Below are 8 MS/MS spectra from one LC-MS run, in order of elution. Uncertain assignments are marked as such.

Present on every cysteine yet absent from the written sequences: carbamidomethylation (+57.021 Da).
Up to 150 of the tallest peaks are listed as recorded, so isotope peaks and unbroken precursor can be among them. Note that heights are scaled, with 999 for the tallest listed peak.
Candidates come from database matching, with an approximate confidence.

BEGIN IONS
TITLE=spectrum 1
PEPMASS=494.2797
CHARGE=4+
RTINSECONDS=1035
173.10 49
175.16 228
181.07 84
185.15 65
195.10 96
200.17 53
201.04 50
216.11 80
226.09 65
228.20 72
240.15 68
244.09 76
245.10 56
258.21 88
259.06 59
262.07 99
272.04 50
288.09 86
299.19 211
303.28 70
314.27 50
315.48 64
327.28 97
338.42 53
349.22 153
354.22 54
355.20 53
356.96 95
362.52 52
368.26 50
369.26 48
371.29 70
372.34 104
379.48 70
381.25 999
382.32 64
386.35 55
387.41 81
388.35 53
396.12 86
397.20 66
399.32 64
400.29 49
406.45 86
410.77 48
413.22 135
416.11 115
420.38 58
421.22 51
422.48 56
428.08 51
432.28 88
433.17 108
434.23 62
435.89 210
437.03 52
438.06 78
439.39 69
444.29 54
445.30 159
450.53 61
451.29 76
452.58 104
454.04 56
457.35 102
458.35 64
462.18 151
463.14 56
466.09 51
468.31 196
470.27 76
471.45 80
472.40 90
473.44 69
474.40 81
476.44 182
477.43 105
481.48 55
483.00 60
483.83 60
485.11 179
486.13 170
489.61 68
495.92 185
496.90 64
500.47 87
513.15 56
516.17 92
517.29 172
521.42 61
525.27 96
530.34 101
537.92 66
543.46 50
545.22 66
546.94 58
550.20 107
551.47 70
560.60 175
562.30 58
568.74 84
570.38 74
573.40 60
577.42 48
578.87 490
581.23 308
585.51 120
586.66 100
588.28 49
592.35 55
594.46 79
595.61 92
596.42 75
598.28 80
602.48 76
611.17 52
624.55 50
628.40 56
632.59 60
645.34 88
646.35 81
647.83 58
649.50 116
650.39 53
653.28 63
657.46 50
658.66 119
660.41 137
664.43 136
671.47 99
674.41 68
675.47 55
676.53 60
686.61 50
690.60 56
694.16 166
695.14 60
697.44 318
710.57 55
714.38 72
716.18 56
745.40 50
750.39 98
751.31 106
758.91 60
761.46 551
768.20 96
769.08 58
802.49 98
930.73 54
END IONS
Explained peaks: nothing assigned
Suggested sequence: none found

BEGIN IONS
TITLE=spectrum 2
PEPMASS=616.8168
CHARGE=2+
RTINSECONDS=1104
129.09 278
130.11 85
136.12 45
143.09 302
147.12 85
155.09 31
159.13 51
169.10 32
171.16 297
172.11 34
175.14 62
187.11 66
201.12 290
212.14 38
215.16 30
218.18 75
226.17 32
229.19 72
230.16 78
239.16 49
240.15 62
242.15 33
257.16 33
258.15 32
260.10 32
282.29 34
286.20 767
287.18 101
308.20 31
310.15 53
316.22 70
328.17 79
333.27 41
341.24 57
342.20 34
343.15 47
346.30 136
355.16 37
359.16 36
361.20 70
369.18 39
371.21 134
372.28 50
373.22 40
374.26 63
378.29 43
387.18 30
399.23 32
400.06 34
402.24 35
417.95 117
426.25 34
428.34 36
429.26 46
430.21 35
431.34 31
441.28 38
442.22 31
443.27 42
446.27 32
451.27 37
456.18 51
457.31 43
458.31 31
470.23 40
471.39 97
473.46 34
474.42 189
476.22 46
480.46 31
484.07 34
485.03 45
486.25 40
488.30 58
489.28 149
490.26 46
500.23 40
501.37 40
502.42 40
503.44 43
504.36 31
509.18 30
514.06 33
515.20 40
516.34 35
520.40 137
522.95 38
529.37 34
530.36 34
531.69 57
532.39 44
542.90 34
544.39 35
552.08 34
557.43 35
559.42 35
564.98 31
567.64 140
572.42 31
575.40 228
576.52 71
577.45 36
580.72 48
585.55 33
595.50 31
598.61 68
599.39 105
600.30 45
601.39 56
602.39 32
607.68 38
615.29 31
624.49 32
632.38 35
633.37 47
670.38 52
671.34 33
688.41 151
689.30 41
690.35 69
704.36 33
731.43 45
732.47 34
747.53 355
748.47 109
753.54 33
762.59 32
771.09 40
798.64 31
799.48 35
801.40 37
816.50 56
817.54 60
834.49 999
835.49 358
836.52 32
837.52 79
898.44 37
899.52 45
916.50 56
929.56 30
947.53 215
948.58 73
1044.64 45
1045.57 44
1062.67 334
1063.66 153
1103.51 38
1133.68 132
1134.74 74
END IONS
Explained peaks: nothing assigned
Suggested sequence: no peptide assigned

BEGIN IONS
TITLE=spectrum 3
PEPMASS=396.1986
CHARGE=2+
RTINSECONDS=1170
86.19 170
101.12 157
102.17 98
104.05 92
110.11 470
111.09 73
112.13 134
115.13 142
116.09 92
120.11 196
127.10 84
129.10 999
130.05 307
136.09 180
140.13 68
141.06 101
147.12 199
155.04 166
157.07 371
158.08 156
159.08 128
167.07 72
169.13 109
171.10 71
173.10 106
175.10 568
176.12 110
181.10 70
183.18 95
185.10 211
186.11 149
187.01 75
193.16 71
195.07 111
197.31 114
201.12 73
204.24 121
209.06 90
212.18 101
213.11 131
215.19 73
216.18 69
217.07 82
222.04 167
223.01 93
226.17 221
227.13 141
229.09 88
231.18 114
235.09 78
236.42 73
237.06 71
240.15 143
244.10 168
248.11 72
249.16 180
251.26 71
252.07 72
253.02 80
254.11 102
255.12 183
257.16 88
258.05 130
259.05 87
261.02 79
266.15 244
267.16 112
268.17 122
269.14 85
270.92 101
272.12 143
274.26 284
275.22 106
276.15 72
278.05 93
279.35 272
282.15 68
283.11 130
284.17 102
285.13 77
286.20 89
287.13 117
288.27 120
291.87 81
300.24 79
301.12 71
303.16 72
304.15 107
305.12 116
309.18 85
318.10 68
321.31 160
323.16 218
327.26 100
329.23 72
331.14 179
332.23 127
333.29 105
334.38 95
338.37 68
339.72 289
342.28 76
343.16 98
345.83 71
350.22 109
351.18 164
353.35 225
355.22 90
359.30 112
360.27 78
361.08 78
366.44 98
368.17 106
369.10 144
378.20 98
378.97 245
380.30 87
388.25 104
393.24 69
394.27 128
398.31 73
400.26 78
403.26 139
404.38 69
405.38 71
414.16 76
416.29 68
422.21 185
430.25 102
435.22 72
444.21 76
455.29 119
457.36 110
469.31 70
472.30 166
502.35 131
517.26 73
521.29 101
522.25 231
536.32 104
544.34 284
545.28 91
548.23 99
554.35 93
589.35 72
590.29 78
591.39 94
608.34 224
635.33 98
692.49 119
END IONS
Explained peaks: nothing assigned
Suggested sequence: unassigned

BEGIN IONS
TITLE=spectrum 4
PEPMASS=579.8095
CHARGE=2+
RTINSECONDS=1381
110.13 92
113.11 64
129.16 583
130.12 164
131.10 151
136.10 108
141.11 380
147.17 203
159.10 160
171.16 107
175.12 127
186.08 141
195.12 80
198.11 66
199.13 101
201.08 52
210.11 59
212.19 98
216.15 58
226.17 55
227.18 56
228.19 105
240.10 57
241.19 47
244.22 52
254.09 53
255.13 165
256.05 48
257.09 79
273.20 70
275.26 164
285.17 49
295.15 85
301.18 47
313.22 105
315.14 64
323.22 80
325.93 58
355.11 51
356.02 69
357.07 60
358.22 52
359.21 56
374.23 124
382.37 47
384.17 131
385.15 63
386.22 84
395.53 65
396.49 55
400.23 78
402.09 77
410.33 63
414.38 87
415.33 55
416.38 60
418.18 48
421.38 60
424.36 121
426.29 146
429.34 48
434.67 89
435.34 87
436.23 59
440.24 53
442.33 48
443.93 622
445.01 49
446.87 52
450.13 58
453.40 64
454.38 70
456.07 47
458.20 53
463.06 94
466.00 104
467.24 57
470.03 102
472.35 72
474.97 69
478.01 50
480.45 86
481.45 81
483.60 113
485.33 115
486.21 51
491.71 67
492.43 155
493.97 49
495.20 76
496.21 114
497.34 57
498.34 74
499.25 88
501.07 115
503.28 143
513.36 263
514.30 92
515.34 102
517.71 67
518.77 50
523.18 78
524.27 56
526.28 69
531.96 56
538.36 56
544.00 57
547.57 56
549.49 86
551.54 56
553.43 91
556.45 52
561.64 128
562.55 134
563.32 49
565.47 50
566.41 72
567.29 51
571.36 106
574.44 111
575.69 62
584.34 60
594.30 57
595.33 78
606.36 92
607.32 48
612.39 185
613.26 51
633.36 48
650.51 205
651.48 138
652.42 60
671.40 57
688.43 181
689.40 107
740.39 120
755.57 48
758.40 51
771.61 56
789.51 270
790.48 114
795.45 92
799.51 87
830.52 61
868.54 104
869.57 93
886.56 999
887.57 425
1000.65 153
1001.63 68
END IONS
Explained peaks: 147.17 is y1, 275.26 is y2, 374.23 is y3, 503.28 is y4, 688.43 is y6, 830.52 is y8, 480.45 is y9++, 400.23 is b4, 129.16 is y1-H2O, 485.33 is y4-H2O, 301.18 is a3, 689.40 is y6 M+1
Suggested sequence: QAEAAKGEVQK
P(correct): 0.90
Chemical formula: C48H83N15O18 | Mass error: +0.3 ppm | Intensity explained: 12% | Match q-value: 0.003

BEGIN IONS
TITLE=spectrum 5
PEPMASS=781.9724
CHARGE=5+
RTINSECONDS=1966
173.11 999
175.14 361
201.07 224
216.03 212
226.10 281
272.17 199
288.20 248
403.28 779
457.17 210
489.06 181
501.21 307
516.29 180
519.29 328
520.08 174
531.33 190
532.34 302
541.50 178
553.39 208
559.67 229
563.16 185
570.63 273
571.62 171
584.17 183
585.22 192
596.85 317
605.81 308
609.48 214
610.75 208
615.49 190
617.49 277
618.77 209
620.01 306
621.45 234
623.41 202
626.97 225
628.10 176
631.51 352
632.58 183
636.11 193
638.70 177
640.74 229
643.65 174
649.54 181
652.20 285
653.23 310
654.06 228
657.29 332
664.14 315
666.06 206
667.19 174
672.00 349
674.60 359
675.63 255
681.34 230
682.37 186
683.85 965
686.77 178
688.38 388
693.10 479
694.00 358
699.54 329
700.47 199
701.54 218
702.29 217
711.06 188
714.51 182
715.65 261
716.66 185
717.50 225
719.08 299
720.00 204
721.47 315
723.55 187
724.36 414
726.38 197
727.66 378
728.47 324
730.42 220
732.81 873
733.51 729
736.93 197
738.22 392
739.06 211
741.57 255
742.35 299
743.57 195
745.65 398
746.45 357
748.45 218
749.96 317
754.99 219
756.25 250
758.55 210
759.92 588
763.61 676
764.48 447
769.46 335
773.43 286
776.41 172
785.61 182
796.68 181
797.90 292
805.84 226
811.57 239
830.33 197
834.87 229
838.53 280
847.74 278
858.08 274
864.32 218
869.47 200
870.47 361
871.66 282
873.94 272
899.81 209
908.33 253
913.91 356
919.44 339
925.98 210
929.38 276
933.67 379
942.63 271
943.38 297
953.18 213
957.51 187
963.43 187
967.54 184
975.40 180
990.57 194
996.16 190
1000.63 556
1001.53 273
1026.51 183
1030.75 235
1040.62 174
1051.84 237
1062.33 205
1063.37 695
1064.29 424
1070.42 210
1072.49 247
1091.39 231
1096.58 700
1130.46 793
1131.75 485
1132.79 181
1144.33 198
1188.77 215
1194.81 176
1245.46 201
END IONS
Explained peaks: nothing assigned
Suggested sequence: no reliable match

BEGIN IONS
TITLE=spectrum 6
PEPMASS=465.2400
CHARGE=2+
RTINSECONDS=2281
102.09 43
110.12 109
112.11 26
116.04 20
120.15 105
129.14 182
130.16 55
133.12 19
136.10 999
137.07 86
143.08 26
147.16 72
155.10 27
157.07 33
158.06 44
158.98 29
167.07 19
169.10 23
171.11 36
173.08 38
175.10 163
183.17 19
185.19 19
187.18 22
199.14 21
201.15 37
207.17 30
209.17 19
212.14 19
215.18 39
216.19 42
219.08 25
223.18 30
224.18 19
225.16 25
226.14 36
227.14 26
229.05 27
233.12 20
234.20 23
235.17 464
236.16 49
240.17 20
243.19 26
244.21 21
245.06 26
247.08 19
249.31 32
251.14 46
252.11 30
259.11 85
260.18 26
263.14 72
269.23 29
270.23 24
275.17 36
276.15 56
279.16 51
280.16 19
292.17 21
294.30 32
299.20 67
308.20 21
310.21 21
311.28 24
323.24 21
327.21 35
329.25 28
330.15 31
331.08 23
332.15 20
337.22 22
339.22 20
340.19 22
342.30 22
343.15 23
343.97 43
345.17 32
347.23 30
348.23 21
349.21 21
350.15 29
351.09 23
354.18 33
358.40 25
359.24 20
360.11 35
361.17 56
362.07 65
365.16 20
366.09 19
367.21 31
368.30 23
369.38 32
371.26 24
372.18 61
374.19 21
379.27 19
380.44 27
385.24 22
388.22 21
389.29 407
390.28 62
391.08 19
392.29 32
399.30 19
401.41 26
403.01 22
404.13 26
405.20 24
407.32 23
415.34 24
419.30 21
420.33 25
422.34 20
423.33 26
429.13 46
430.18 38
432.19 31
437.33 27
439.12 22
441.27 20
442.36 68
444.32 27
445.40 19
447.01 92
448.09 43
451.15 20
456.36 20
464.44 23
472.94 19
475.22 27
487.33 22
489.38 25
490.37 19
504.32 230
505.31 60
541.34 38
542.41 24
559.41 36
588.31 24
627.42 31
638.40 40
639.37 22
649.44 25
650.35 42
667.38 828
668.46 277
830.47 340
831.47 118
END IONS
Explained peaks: 175.10 is y1, 276.15 is y2, 389.29 is y3, 504.32 is y4, 667.38 is y5, 830.47 is y6, 263.14 is b2, 541.34 is b4, 259.11 is y2-NH3, 235.17 is a2, 136.10 is immonium Y, 390.28 is y3 M+1, 505.31 is y4 M+1, 668.46 is y5 M+1, 831.47 is y6 M+1
Suggested sequence: VYYDLTR
P(correct): 0.95
Chemical formula: C43H64N10O13 | Mass error: +0.0 ppm | Intensity explained: 49% | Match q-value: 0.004

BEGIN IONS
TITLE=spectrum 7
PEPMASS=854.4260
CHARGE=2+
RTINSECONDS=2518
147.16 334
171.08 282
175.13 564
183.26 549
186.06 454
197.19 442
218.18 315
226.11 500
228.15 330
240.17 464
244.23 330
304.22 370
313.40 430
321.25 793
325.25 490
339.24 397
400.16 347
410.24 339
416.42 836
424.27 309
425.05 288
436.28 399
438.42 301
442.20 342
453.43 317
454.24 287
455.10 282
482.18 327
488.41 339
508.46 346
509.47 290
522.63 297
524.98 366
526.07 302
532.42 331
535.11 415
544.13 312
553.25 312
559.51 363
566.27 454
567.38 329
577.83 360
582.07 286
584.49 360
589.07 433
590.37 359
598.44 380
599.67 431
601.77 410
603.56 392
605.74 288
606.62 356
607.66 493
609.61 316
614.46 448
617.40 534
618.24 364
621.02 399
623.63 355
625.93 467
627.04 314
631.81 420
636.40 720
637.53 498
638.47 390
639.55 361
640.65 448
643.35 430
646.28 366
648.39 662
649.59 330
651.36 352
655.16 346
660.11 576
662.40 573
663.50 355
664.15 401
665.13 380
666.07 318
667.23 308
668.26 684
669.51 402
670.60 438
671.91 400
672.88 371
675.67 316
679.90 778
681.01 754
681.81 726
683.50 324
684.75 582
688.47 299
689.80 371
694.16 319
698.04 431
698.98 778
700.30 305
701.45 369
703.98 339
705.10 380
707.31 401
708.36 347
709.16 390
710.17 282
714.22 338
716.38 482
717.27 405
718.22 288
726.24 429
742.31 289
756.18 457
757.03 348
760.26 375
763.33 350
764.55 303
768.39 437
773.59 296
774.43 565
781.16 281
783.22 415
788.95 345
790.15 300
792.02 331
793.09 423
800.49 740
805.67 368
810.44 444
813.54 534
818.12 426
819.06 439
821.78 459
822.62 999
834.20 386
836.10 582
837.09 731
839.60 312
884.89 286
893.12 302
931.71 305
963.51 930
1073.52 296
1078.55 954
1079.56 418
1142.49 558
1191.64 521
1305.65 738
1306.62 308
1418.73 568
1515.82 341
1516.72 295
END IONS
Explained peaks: nothing assigned
Suggested sequence: unassigned

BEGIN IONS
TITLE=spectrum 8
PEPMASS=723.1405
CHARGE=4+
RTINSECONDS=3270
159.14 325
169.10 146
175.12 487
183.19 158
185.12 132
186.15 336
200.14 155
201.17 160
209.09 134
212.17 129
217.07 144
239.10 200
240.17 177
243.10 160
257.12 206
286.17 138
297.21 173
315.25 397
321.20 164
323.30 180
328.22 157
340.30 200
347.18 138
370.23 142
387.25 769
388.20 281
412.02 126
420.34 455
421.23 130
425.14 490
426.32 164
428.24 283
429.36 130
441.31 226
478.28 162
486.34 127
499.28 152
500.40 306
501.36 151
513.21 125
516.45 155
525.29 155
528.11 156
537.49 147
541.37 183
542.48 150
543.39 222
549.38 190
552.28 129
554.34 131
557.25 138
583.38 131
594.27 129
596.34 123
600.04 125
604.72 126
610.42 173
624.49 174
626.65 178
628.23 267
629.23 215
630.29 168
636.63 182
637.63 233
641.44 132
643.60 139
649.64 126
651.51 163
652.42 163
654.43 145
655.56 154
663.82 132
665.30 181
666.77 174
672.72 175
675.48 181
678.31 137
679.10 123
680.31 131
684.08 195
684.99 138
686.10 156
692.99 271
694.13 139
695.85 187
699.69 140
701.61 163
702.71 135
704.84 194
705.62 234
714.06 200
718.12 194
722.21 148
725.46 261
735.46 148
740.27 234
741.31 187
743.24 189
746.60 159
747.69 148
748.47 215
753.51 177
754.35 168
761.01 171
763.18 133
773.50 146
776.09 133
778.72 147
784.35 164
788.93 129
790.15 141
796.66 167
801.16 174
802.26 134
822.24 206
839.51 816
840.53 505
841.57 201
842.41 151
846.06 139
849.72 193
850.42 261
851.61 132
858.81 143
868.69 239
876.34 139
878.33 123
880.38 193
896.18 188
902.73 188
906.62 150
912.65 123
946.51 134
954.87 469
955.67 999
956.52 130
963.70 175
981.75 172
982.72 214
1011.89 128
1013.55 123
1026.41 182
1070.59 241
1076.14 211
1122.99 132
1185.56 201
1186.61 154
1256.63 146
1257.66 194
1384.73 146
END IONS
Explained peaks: nothing assigned
Suggested sequence: unknown

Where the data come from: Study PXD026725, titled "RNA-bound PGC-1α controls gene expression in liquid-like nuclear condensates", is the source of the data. Source species: Mus musculus. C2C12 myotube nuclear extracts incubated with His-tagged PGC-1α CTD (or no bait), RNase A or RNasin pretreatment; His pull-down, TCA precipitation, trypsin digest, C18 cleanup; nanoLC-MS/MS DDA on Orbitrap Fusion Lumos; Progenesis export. Digested with trypsin. Fragment tolerance: 0.5 m/z.